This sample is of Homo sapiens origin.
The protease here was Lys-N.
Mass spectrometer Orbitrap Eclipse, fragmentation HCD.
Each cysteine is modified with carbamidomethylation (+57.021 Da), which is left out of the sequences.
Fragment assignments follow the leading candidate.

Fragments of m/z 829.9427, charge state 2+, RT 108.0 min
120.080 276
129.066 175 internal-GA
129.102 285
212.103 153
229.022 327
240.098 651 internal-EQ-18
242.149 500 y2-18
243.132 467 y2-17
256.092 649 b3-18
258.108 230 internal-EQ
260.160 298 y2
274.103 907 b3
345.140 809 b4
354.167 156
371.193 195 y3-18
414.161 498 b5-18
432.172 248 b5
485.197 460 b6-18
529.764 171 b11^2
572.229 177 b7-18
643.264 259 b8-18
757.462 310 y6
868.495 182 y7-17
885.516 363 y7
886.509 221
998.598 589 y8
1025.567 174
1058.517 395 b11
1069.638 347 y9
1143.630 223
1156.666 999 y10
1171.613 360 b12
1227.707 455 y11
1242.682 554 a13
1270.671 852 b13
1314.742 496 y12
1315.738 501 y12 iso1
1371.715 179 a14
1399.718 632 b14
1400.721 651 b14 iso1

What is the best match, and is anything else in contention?
1. [+42.0106]-SSGASASALQRLVEQL (prob. 90%)